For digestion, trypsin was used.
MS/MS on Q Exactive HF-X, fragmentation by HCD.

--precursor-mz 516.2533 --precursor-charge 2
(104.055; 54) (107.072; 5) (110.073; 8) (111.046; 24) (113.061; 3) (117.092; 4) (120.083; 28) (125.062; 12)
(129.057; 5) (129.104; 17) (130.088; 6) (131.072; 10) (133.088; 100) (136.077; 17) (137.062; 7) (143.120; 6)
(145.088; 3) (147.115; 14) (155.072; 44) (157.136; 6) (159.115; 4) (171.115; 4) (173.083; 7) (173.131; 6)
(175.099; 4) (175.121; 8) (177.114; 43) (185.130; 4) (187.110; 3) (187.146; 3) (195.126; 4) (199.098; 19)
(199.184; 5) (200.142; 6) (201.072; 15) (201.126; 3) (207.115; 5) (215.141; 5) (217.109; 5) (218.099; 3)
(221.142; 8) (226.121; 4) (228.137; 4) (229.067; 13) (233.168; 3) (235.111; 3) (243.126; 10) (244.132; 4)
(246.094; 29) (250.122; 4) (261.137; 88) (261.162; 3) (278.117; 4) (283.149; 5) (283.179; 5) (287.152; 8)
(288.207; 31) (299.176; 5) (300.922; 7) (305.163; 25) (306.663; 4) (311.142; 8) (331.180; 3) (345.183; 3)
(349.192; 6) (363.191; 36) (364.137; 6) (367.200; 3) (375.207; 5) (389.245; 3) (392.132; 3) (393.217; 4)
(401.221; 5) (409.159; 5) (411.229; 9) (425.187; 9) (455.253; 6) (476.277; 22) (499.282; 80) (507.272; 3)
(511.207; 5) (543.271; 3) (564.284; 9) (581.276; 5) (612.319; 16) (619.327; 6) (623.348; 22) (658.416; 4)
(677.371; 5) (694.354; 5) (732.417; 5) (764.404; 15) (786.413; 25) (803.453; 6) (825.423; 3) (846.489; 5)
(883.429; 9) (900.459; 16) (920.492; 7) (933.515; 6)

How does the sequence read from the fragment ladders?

The neutral mass of the precursor (m/z 516.2533, 2+) is 1030.492 Da.

y fragments, read from the C-terminus, starting with one water and one proton (19.018):
y1 147.115: +128.097 = K
y3 363.191: +216.076 = possibly D + T, or E + S (order not shown)
y4 476.277: +113.086 = L/I
y5 623.348: +147.071 = F
y6 786.413: +163.065 = Y
y7 900.459: +114.046 = N
How far from the last y ion to MH+? 131.04 = M

Take a proton (1.007) as the start and read the b series from the N-terminus:
b2 246.094: +245.087 = possibly M + N (order not shown)
b3 409.159: +163.065 = Y

From these steps alone: MNYFL<216.076>K. L = Leu or Ile.

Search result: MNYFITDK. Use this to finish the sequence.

The gap of 216.076 is TD, calculated 216.075.
The peptide's calculated mass is 1030.479 Da.

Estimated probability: 0.99
Interpreted peaks: {"immonium M": 104.06, "y3": 363.19, "b2": 246.09, "immonium F": 120.08, "y6": 786.41, "y4": 476.28, "y5": 623.35, "y1-18": 129.10, "immonium Y": 136.08, "y7": 900.46, "y1": 147.12, "b2-17": 229.07, "int NYF": 425.19, "y7-17": 883.43, "y1-17": 130.09, "b3": 409.16, "y2-18": 244.13, "b3-17": 392.13, "y3-18": 345.18, "a2": 218.10}